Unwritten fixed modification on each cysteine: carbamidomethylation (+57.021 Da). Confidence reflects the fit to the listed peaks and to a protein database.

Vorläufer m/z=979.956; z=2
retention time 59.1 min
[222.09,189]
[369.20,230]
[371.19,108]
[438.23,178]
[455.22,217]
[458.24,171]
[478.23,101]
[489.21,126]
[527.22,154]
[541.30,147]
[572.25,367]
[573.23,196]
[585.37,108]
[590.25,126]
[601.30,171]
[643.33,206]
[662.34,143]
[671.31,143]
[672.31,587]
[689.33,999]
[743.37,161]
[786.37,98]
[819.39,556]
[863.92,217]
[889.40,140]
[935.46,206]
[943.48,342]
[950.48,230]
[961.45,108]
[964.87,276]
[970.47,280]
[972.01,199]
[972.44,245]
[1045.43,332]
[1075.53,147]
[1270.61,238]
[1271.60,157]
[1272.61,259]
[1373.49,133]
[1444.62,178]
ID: SFSPNGVPTDDVAAYYQK
Estimated confidence: 90%
Could also be: none in contention
Formula: C88H127N21O30; Calculated mass: 1957.9058 Da; Explained intensity: 42%; Bonds covered: 7 of 17; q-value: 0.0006; Species: Flavobacterium johnsoniae; Measured neutral mass: 1957.897 Da
Fragment annotation: b(7)+ at 689.33; b(7)-NH3+ at 672.31; y(15)++ at 819.39; b(6)-H2O+ at 572.25; y(11)+ at 1270.61; b(6)-NH3+ at 573.23; y(3)+ at 438.23; y(4)+ at 601.30; y(6)+ at 743.37; b(7)-H2O+ at 671.31; b(6)+ at 590.25; b(8)+ at 786.37

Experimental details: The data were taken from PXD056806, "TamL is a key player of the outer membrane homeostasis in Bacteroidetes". Species: Flavobacterium johnsoniae. Sample details: medium: CYE medium. Protease for the digest: trypsin. The measurements were made on timsTOF Pro.